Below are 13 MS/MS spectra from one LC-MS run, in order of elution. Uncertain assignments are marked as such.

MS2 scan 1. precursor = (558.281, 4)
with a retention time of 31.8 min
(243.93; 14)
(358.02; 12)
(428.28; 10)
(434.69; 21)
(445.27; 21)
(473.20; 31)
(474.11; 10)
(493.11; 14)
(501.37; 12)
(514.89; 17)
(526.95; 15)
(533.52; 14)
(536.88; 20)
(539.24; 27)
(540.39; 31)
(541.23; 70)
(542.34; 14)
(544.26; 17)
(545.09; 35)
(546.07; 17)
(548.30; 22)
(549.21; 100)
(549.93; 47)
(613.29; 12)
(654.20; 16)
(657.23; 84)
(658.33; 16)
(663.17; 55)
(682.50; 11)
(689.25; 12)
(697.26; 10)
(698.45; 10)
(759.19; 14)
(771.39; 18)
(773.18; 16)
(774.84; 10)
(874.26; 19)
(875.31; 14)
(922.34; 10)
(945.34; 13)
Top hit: NEPEVAKPHSPPEETSISGPK (90%)
Cleavages seen: 5 of 20
Fragment ions: b2 or y2 = 243.93; y5 = 501.37; b10^2 = 545.09; y19^3 or b19^3 = 663.17; y7 = 689.25; b14^2 = 771.39; b17^2 = 922.34; y18^2 = 945.34

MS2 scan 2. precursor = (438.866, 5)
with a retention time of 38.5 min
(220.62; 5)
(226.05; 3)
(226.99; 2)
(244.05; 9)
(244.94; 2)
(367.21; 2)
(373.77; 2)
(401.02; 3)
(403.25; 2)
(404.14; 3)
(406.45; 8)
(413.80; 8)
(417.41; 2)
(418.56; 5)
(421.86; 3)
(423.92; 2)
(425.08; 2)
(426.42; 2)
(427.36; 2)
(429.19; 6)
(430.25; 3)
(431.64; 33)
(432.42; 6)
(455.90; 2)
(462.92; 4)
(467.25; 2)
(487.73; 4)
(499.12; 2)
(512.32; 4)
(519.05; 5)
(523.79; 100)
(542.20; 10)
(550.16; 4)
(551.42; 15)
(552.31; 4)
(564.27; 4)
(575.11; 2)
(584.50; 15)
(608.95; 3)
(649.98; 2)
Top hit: VPEVPKKPVPEEKPPVPVPK (98%)
Cleavages seen: 4 of 19
Fragment ions: y2 = 244.05; y11^3 = 406.45; y8^2 = 431.64; b16^3 = 584.50; y11^2 = 608.95

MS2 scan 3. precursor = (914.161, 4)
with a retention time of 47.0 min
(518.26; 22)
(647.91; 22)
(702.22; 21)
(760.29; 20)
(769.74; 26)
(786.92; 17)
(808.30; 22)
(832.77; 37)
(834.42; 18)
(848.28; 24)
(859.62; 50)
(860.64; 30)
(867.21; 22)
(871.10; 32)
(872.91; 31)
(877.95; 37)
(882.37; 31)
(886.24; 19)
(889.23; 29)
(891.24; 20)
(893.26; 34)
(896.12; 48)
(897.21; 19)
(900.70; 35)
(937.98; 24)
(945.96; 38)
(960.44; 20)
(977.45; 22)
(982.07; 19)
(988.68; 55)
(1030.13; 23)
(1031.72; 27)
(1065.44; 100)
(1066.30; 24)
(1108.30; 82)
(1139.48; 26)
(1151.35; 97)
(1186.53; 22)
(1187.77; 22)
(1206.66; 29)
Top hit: SDEETEQVEEEAQEEEVQEEAPEPEEKPRPK (90%)
Cleavages seen: 7 of 30
Fragment ions: y19^3 = 760.29; b15-H2O^2 or y15-H2O^2 = 872.91; y25^3 = 988.68; y26^3 = 1031.72; y27^3 = 1065.44; y28^3 = 1108.30; y19^2 = 1139.48; y29^3 = 1151.35; y10 = 1206.66

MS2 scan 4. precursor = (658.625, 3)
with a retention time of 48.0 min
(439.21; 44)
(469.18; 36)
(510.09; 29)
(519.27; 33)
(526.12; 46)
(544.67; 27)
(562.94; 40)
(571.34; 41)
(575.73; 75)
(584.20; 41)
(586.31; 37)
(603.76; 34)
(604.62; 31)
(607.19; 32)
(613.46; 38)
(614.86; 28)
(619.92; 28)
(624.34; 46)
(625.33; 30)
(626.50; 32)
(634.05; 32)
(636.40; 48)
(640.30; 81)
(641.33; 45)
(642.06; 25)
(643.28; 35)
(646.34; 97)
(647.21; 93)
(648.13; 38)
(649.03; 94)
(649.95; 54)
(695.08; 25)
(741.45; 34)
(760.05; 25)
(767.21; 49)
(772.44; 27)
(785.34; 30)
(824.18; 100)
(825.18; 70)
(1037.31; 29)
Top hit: KEFVDGMTELGC(+57.02)DSTER (99%)
Cleavages seen: 5 of 16
Fragment ions: y8^2 = 469.18; b9-H2O^2 = 510.09; b9^2 = 519.27; b10^2 = 575.73; y10^2 = 584.20; y5 = 607.19; y6 = 767.21; y14^2 or b14^2 = 785.34; y7 = 824.18; b9 = 1037.31

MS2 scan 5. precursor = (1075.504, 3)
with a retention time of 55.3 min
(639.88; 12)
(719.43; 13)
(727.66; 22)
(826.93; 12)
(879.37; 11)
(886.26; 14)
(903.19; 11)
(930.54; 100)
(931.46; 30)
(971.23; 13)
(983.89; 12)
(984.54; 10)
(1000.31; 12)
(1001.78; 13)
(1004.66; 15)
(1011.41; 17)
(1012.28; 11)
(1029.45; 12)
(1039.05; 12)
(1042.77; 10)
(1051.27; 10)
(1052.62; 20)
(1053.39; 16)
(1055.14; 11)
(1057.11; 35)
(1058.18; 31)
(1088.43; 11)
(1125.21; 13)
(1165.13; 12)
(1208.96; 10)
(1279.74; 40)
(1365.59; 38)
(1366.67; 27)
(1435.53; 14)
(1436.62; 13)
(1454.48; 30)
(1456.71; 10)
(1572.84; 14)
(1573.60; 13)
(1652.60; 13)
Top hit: (+42.01)-MEINHPDQLSVEHPTPPGDSSSLNQNGPGK (90%)
Cleavages seen: 7 of 29
Fragment ions: y15^2 = 727.66; y17^2 = 826.93; b7 = 879.37; b15^2 or y18-H2O^2 = 886.26; b18^2 = 1011.41; y11 = 1088.43; y25^2 = 1279.74; b12 = 1435.53; b12 13C = 1436.62; y15 = 1454.48; y17 or b14-NH3 = 1652.60

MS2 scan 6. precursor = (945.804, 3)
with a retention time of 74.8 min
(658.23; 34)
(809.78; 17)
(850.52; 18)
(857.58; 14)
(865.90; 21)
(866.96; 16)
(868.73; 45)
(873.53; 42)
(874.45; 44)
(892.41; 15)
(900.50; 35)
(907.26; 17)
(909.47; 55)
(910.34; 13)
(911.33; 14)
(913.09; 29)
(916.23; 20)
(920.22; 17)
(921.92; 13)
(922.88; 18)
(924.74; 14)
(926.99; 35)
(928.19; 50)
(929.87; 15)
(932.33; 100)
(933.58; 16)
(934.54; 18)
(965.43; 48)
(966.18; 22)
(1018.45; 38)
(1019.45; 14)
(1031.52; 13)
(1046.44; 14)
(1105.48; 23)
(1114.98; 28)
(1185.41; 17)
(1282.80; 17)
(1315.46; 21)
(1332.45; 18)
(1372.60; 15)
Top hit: QAYHEINTDLFMGPLSPSLSAESSLK (90%)
Cleavages seen: 7 of 25
Fragment ions: y13^2 = 658.23; b14^2 = 809.78; b15^2 = 865.90; b16-H2O^2 = 900.50; b16^2 = 909.47; y10 = 1018.45; y10 13C = 1019.45; y11 = 1105.48; b10 = 1185.41; b11-NH3 or y13 = 1315.46; b11 = 1332.45; y14 = 1372.60

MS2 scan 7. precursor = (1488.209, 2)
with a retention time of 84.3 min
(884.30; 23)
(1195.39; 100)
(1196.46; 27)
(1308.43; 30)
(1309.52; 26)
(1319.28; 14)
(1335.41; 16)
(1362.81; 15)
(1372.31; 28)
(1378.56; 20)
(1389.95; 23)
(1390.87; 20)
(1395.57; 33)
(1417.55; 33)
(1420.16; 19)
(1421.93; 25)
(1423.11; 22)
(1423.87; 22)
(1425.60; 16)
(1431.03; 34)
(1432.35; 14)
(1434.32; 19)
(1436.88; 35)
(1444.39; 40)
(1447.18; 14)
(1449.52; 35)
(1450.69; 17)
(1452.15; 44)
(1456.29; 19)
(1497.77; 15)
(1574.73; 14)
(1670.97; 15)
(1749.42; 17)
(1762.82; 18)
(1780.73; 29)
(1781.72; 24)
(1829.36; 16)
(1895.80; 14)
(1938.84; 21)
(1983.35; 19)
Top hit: VTATYNQSPASFLSSILPSQPDYC(+57.02)NSK (60%)
Fragment ions: y10 = 1195.39; y10 13C = 1196.46; y11 = 1308.43; y11 13C = 1309.52; b14-H2O = 1449.52; b14-H2O 13C = 1450.69; b17-H2O = 1762.82; b17 = 1780.73; b17 13C = 1781.72

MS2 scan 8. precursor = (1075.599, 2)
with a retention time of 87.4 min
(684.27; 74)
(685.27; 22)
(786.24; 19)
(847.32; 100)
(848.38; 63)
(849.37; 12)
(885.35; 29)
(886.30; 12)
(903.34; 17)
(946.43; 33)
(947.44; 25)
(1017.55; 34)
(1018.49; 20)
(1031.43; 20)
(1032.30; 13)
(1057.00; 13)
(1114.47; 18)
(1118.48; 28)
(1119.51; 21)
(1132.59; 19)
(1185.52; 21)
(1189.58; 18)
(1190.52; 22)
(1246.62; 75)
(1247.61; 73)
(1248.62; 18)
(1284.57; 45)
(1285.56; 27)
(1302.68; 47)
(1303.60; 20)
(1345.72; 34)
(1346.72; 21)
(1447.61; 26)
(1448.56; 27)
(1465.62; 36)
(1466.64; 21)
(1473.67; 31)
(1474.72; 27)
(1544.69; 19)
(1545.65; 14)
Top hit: SPPIPLAKVDATEQTDLAKR (90%)
Cleavages seen: 4 of 19
Fragment ions: b8-H2O = 786.24; b9-H2O = 885.35; b9-H2O 13C = 886.30; b9 = 903.34; y10-H2O = 1114.47; y10 = 1132.59; b12 = 1190.52; y11 = 1247.61; y11 13C = 1248.62; b13-NH3 = 1302.68; b13-NH3 13C = 1303.60; b14 = 1447.61; b14 13C = 1448.56

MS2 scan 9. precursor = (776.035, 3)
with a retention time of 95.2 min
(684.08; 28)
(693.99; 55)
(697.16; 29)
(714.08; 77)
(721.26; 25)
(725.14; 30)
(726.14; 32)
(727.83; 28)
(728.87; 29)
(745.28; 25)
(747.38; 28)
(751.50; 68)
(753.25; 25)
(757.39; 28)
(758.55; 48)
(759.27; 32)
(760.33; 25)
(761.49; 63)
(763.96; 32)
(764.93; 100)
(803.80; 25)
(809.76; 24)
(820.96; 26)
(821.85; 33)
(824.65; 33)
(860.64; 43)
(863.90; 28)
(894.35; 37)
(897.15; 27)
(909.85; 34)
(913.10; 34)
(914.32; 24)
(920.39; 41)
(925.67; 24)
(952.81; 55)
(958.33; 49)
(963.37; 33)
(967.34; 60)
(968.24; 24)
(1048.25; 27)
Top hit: NTEINFQLGIEFDEVTADDR (60%)
Fragment ions: y12^2 = 684.08; b13^2 = 761.49; y8 = 920.39

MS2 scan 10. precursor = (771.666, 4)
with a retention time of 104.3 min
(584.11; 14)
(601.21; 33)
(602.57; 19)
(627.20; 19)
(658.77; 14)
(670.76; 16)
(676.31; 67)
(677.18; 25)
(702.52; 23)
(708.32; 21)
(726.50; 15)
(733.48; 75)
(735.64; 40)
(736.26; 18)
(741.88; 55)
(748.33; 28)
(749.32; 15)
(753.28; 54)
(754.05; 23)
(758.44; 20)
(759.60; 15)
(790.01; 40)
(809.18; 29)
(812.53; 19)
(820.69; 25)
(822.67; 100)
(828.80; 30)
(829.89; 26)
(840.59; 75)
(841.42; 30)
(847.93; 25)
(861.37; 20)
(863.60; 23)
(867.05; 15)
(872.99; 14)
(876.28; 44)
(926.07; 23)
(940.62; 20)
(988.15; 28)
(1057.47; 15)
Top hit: MLENIFLPVFEATINPQAHPDLSVFLK (90%)
Cleavages seen: 8 of 26
Fragment ions: b5 = 601.21; y18^3 or y12^2 = 676.31; y13^2 = 733.48; y20^3 = 741.88; b6 = 748.33; b6 13C = 749.32; b13^2 = 753.28; y14^2 = 790.01; y15^2 = 840.59; b7 = 861.37; b15^2 or y16-H2O^2 = 867.05; y16^2 = 876.28; y17^2 or b8-H2O = 940.62; b9 = 1057.47

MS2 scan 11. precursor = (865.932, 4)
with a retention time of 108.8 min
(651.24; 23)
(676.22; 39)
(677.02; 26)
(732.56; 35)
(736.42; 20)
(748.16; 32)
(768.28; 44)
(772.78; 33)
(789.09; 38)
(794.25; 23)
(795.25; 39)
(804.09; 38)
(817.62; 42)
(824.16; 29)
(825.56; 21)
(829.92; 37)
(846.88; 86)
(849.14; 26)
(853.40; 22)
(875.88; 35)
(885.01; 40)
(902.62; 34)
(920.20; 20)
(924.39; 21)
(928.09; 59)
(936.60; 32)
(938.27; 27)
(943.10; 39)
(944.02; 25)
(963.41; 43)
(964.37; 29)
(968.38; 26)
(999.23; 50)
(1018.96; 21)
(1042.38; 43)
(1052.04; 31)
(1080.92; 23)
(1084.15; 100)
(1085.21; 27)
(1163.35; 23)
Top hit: LAAC(+57.02)FLDSMATLGLAAYGYGIRYEFGIFNQK (90%)
Cleavages seen: 8 of 30
Fragment ions: y10^2 = 651.24; b6 = 676.22; y12^2 = 736.42; b15^2 = 768.28; b16^2 = 804.09; y7 = 853.40; y15^2 = 928.09; y16^2 = 963.41; y17^2 = 999.23; b21^2 = 1080.92; y19^2 = 1084.15

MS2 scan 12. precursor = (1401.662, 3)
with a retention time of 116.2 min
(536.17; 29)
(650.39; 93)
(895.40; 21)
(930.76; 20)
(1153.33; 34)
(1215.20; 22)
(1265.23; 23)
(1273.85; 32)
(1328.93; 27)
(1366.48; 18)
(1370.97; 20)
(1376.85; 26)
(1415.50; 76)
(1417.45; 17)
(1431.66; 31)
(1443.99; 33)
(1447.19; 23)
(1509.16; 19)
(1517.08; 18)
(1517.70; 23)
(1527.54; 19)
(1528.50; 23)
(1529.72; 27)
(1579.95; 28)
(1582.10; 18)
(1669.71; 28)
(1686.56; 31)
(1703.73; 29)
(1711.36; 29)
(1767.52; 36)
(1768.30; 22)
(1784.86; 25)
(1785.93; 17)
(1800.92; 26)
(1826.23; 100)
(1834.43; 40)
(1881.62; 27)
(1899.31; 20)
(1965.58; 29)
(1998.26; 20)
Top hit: M(+15.99)LGQTPTKEELDAIIEEVDEDGSGTIDFEEFLVMMVR (90%)
Cleavages seen: 10 of 36
Fragment ions: y4 = 536.17; y7 = 895.40; y9 = 1153.33; b22^2 = 1215.20; y22^2 = 1273.85; b25-H2O^2 = 1328.93; y11 = 1415.50; b28-NH3^2 or b28-H2O^2 = 1517.08; y27-H2O^2 = 1527.54; y12 = 1528.50; y14-NH3 = 1669.71; y14 = 1686.56; b32^2 = 1784.86; b33^2 = 1834.43; b35^2 = 1965.58

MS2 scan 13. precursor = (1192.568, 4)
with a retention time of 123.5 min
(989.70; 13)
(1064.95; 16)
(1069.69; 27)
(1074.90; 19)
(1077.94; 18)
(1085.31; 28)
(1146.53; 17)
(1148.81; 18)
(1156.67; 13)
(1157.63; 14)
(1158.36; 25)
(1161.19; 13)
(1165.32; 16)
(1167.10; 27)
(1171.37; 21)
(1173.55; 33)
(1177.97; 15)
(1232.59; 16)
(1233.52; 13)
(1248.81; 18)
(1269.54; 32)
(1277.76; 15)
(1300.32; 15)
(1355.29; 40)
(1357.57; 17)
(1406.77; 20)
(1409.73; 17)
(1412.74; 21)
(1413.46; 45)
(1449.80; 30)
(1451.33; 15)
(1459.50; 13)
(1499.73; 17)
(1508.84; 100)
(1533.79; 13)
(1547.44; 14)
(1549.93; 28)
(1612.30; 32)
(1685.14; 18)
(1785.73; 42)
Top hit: KEGIDWEFIDFGMDLAAC(+57.02)IELIEKPMGIFSILEEEC(+57.02)M(+15.99)FPK (75%); alternatively KEGIDWEFIDFGMDLAAC(+57.02)IELIEKPM(+15.99)GIFSILEEEC(+57.02)MFPK (10%)
The site of the modification is ambiguous.
Fragment ions for the first candidate: y8 = 1085.31; y19^2 = 1157.63; b20^2 = 1171.37; b35^3 = 1357.57; b24^2 = 1412.74; b38^3 = 1508.84; b31^2 = 1785.73

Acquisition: The digesting enzyme was trypsin. Dissociation method: CID. Fragment masses are of low resolution, good to about 0.5 m/z.